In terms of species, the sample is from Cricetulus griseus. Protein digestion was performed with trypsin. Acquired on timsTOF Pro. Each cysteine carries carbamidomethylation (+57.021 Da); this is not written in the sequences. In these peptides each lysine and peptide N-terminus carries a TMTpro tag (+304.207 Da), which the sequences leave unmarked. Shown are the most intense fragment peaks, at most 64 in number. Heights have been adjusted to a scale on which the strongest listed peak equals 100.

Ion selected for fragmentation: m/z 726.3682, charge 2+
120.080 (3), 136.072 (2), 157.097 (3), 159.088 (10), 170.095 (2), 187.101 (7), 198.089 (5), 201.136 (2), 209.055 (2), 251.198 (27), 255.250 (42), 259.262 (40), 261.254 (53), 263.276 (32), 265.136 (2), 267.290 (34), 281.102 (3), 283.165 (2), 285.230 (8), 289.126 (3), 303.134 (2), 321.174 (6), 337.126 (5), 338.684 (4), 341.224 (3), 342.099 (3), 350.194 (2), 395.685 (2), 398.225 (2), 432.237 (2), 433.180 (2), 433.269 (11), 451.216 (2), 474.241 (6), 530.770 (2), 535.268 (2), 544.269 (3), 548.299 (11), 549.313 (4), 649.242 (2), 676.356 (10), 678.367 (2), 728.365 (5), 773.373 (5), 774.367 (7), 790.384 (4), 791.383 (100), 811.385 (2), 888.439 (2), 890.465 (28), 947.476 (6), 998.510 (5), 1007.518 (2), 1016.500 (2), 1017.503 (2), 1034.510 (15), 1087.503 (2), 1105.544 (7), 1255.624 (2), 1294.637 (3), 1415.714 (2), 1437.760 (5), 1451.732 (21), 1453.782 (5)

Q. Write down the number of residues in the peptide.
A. Peptide length = 13 residues.

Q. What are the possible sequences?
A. GADQDVGSAVSAA (firm)

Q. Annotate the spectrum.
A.
433.269  b2
548.299  b3
676.356  b4
791.383  b5
890.465  b6
947.476  b7
1034.510  b8
1105.544  b9
544.269  y7-H2O
773.373  b5-H2O
774.367  b5-NH3
1016.500  b8-H2O
1451.732  precursor
1017.503  b8-H2O 13C